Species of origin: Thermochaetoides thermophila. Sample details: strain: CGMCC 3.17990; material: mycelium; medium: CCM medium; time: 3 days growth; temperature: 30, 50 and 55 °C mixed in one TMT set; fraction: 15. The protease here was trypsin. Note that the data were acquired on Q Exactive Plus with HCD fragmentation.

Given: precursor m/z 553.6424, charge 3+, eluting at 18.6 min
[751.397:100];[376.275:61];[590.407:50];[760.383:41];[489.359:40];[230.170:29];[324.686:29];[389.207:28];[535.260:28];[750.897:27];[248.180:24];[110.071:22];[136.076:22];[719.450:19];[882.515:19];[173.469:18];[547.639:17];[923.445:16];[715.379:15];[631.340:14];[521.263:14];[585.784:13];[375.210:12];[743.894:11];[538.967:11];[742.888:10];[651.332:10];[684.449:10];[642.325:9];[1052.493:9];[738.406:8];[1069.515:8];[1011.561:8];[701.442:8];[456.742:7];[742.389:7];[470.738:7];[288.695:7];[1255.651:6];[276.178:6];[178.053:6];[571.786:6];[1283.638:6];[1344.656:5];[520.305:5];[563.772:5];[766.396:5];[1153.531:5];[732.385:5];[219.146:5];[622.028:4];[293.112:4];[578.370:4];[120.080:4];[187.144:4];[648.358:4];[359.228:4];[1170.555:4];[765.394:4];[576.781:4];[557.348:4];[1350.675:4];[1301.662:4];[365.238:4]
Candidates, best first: {"[+229.1629]-FRDEYETLK[+229.1629]": "confident, 99%"}
Monoisotopic mass: 1657.9081 Da
Error: -1.7 ppm
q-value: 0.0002
Protein: Uncharacterized protein (CTHT_0054750, G0SBT8)
Peaks accounted for:
y1 376.275
y2 489.359
y3 590.407
y4 719.450
y5 882.515
y6 1011.561
b3++ 324.686
b4++ 389.207
b5++ 470.738
b6 1069.515
b6++ 535.260
b7 1170.555
b7++ 585.784
b8 1283.638
b8++ 642.325
y4-H2O 701.442
b3-NH3 631.340
b4-NH3 760.383
b5-NH3 923.445
b6-NH3 1052.493
b7-NH3 1153.531
b7-H2O++ 576.781
a8 1255.651
precursor-H2O+++ 547.639
internal EY 293.112
Imm-F 120.080
Imm-Y 136.076
intact tag 230.170